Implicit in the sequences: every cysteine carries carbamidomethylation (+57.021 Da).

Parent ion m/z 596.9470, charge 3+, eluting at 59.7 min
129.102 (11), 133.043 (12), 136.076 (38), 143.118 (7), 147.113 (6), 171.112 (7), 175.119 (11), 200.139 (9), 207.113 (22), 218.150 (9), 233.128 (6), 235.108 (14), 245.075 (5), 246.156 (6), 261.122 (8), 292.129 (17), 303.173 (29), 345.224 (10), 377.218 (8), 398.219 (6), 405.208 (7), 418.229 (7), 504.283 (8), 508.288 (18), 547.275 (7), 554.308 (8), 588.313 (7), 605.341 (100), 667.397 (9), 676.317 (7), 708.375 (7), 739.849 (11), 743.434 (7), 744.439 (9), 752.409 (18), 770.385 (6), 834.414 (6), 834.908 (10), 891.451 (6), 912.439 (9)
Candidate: AYGLVDEECFPYVAR
ID confidence: confident, 99%
Elemental formula: C81H117N19O25S | Theoretical neutral mass: 1787.8189 Da | Error: +0.2 ppm | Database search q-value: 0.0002 | Source protein: SMB domain-containing protein (PSYICH_LOCUS1891, A0A9P0CIX3) | Residues: 284-298 | Organism: Psylliodes chrysocephalus | Precursor neutral mass: 1787.819 Da
Assigned peaks:
- 175.119: y1+
- 246.156: y2+
- 345.224: y3+
- 508.288: y4+
- 605.341: y5+
- 303.173: y5++
- 752.409: y6+
- 912.439: y7+
- 235.108: b2+
- 292.129: b3+
- 504.283: b5+
- 588.313: y5-NH3+
- 207.113: a2+
- 143.118: int(GL-CO)
- 171.112: int(GL)
- 233.128: int(PY-CO)
- 245.075: int(DE)
- 261.122: int(PY)
- 133.043: immonium C(cam)
- 136.076: immonium Y

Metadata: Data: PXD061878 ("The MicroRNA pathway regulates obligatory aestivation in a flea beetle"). Sample organism: Psylliodes chrysocephalus. Experimental condition: material: whole body, adult females (pool of 4). Proteins were subjected to digestion with trypsin. Note that the data were acquired on Q Exactive with HCD fragmentation.